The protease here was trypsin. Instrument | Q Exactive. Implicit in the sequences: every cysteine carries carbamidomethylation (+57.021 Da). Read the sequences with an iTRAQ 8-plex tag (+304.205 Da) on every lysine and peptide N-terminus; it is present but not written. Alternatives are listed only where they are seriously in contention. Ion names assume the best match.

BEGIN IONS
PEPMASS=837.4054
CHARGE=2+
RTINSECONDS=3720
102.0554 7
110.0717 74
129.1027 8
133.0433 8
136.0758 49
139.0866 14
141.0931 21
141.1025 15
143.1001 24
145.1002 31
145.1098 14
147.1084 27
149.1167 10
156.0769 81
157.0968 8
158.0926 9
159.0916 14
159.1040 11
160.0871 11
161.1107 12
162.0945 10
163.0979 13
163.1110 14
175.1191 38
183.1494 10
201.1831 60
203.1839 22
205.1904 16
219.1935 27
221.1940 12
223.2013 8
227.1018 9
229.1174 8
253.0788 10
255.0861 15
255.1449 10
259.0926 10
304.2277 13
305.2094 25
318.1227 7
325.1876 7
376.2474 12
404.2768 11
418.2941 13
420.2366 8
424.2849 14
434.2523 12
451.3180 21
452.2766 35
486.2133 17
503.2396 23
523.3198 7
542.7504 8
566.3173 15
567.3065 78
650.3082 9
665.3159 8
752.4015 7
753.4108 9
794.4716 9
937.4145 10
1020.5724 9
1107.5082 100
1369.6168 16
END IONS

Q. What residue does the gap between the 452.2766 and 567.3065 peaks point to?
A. A residue mass of 115.0269, that of aspartate (D), matches the observed gap of 115.0299.

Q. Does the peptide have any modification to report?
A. No, none to report.

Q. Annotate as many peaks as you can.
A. 175.1191 [y1+], 503.2396 [y4+], 650.3082 [y5+], 1107.5082 [y9+], 452.2766 [b1+], 567.3065 [b2+], 158.0926 [y1-NH3+], 318.1227 [y2-NH3+], 486.2133 [y4-NH3+], 424.2849 [a1+], 133.0433 [Imm-C(cam)]

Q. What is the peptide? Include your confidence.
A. FDPSCLFPACR (0.99)

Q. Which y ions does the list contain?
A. y1, y4, y5 and y9.

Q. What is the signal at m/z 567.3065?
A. m/z 567.3065 = b2+; the first 2 residues (FD), charge 1+.